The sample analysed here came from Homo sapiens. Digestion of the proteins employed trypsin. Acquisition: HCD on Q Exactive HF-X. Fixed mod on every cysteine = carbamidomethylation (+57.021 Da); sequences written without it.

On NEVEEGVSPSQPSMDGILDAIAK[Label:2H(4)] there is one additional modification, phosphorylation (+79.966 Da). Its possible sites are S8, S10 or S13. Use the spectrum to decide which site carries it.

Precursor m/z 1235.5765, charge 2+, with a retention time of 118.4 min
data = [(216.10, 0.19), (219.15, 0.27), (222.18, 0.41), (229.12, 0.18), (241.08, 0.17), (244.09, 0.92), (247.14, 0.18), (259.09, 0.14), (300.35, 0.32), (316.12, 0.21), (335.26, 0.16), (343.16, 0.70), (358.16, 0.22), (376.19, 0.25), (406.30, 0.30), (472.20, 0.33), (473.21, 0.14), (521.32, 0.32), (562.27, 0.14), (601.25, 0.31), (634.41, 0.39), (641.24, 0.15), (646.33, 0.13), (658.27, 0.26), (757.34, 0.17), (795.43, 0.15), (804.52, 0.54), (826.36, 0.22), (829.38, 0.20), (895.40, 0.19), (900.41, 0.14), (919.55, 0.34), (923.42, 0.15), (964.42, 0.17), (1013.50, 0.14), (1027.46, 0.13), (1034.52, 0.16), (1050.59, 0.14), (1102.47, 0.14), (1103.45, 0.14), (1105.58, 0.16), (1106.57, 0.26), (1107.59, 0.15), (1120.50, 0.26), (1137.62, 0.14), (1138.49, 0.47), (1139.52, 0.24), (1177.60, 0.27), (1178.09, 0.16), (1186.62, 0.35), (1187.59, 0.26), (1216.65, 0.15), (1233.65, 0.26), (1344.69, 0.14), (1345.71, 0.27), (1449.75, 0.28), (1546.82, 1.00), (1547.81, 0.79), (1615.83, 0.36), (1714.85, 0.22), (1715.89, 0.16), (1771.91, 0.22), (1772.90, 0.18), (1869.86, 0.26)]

The fragment evidence, y14 at 1449.75 and y15 at 1546.82, agrees with S8 but not with S10. y11 at 1137.62, y14 at 1449.75 and y15 at 1546.82 can be matched with the modification on S8, but not with it on S13. NEVEEGVS[Phospho]PSQPSMDGILDAIAK[Label:2H(4)], with S8 as the site.

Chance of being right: 0.99
Fragment assignments: y15 (1546.82), b2 (244.09), b3 (343.16), y8 (804.52), b11-H3PO4 (1138.49), y2 (222.18), y6 (634.41), y16-H3PO4 (1615.83), y9 (919.55), b4 (472.20), y5 (521.32), b5 (601.25), y4 (406.30), y14 (1449.75), y13-NH3 (1345.71), b6 (658.27), internal-EVE (358.16), b8-H3PO4 (826.36), y18-H3PO4 (1771.91), internal-EEG (316.12), a2 (216.10), internal-EV (229.12), internal-EE-H2O (241.08), b7 (757.34), y3 (335.26), y12-H2O (1216.65), b9-H3PO4 (923.42), b6-NH3 (641.24), internal-EE (259.09), y10 (1050.59), y11 (1137.62)